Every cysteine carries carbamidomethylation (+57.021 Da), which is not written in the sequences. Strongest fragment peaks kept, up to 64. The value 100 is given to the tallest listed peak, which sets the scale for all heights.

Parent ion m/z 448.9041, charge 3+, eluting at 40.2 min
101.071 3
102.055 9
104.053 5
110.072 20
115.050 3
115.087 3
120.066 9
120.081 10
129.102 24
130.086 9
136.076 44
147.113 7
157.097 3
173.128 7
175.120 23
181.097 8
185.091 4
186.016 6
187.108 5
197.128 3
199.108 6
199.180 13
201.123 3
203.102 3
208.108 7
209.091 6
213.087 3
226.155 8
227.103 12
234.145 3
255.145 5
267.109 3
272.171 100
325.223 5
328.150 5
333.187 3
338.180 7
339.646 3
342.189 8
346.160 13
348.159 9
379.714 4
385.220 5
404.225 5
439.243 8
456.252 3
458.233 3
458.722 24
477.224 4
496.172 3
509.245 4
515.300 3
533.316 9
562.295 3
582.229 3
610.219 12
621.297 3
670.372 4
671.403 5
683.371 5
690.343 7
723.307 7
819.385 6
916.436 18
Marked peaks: [(175.120, "y1 +R"), (690.343, "y5"), (819.385, "y6 +E"), (916.436, "y7 +P"), (458.722, "y7²⁺"), (509.245, "y8²⁺ +T"), (199.180, "a2"), (102.055, "imm. E")]
Putative peptide: LLTTPEEEKER 98%
Modified residues: none; Molecular formula: C57H97N15O22; Monoisotopic mass: 1343.6933 Da; Precursor mass error: -2.1 ppm; Matched intensity: 18%; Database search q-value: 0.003; Observed mass: 1343.690 Da; Order not fixed by the main ion series: L1-T3, E7-E10

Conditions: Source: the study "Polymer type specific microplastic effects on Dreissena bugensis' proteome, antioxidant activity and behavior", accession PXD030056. Organism of origin: Dreissena rostriformis bugensis. Digestive gland lysed in urea/thiourea/CHAPS buffer, sonicated, reduced, alkylated and trypsin-digested in solution; nano-LC on PepMap C18 (50 cm) with 170 min gradient; Q Exactive HF-X data-dependent acquisition, top 15. Sample details: material: digestive gland. Protease for the digest: trypsin. The peptides were measured on Q Exactive HF-X.